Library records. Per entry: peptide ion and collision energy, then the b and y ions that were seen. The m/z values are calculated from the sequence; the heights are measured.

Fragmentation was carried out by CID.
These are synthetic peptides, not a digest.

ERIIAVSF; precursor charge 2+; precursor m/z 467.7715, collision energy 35
166.086 45 y1
253.118 85 y2
286.151 1 b2
341.716 2 b6^2
352.187 7 y3
385.232 15 b7^2
423.224 11 y4
512.319 11 b4
536.308 2 y5
583.356 11 b5
649.392 1 y6
682.425 100 b6
769.457 58 b7

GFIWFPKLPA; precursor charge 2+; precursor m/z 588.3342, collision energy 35
187.108 19 y2
205.097 4 b2
263.173 1 y5^2
300.192 5 y3
318.181 17 b3
428.287 4 y4
429.747 6 y7^2
438.742 5 b7^2
486.289 28 y8^2
495.284 3 b8^2
504.261 23 b4
525.340 80 y5
543.810 46 b9^2
559.823 5 y9^2
651.329 48 b5
672.408 57 y6
748.382 2 b6
858.487 63 y7
876.477 3 b7
971.571 2 y8
989.561 100 b8

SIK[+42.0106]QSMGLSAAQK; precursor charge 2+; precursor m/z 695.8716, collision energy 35
275.171 3 y2
346.208 7 y3
371.229 17 b3
417.246 13 y4
487.752 1 b9^2
499.287 6 b4
504.278 32 y5
523.271 1 b10^2
586.320 12 b5
595.814 100 y11^2
617.362 6 y6
622.819 2 b12^2
652.356 1 y12^2
674.383 33 y7
717.360 6 b6
774.381 4 b7
805.424 14 y8
887.466 16 b8
892.456 34 y9
974.498 7 b9
1020.514 34 y10
1045.535 4 b10
1116.572 5 b11
1190.620 5 y11
1244.630 9 b12

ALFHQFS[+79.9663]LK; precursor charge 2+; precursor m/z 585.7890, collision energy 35
185.128 7 b2
260.197 29 y2
287.635 10 y4^2
299.161 5 b5^2
332.197 11 b3
372.695 2 b6^2
420.194 18 y6^2
427.195 19 y3
456.194 3 b7^2
469.256 26 b4
493.728 100 y7^2
512.736 8 b8^2
550.270 12 y8^2
574.264 19 y4
597.314 22 b5
702.322 4 y5
744.383 27 b6
839.381 33 y6
911.381 3 b7
986.450 23 y7
1024.465 5 b8

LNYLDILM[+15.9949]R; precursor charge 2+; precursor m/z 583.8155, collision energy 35
175.119 4 y1
228.134 29 b2
322.154 15 y2
391.198 46 b3
435.238 33 y3
470.252 26 y7^2
504.282 20 b4
527.273 8 y8^2
548.323 24 y4
619.309 13 b5
663.349 100 y5
732.393 12 b6
776.433 66 y6
845.477 8 b7
939.497 93 y7
992.512 6 b8
1053.540 6 y8

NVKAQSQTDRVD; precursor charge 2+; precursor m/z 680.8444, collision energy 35
342.214 2 b3
389.214 13 y3
410.693 2 y7^2
413.251 9 b4
504.241 5 y4
541.309 7 b5
564.791 23 b10^2
574.289 100 y10^2
605.289 10 y5
614.326 48 b11^2
623.823 23 y11^2
628.341 17 b6
733.348 7 y6
756.400 1 b7
820.380 28 y7
857.448 3 b8
948.438 24 y8
972.474 11 b9
1019.475 56 y9
1147.570 12 y10

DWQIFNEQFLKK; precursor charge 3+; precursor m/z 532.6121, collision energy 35
275.208 3 y2
302.114 21 b2
430.172 7 b3
453.756 3 y7^2
527.290 3 y8^2
543.256 2 b4
583.832 69 y9^2
647.861 100 y10^2
663.419 1 y5
725.362 1 b11^2
792.461 1 y6